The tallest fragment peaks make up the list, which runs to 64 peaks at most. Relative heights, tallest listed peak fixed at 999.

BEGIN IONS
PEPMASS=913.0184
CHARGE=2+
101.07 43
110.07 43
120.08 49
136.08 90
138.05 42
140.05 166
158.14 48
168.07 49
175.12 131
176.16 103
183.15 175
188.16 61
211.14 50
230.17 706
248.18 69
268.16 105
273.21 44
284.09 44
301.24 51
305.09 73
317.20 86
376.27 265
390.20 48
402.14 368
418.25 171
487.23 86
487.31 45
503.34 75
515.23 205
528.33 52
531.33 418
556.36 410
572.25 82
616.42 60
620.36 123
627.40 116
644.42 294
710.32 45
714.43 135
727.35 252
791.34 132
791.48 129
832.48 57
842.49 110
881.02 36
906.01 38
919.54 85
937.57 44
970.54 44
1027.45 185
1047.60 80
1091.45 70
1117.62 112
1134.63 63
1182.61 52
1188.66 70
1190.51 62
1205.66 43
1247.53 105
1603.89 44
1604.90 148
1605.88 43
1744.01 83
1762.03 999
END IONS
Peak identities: 376.27 = y1, 620.36 = y3, 317.20 = b1, 418.25 = b2, 531.33 = b3, 644.42 = b4, 791.48 = b5, 919.54 = b6, 1047.60 = b7, 1134.63 = b8, 1205.66 = b9, 556.36 = y3-CH4SO, 627.40 = y4-CH4SO, 714.43 = y5-CH4SO, 842.49 = y6-CH4SO, 1117.62 = b8-NH3, 503.34 = a3, 616.42 = a4, 881.02 = parent-CH4SO++, 101.07 = Imm-Q, 120.08 = Imm-F, 230.17 = tag ion
Match: (+229.16)-STLIFQQSAPM(+15.99)K(+229.16) (confidence 0.99)
Chemical formula: C76[13C]8H139N17[15N]2O23S; Observed mass: 1824.022 Da; Residues whose order the peaks leave open: P10-M11

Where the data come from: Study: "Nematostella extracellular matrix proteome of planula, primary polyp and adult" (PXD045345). Sampled organism(s): Nematostella vectensis. Recorded for this sample: material: decellularized mesoglea (extracellular matrix). For digestion, trypsin was used. Instrument of acquisition: Q Exactive.